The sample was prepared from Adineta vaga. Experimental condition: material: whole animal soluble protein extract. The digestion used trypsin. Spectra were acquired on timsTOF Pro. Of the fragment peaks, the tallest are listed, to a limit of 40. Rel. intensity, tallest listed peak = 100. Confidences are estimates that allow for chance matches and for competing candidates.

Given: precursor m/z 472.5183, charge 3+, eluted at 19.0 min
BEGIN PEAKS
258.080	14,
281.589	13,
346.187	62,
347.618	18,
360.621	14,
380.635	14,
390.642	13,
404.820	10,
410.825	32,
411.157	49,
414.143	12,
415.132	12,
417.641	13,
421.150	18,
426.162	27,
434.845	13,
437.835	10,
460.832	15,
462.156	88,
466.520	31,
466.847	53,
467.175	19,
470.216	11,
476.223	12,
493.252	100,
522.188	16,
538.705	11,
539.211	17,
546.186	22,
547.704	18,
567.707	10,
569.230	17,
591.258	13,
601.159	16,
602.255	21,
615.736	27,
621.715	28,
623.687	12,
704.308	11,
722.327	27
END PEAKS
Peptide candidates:
#1 ANHFADGGDFGNR plus a calcium ion in place of two protons (+37.947 Da), site not determined (prob. 40%)
Fragment annotation:
346.187  y3
493.252  y4
722.327  y7
615.736  y11++
410.825  y11+++
470.216  b4
347.618  b6++
462.156  b9++
476.223  y4-NH3
591.258  y5-NH3
704.308  y7-H2O
466.520  p-H2O+++
466.847  p-NH3+++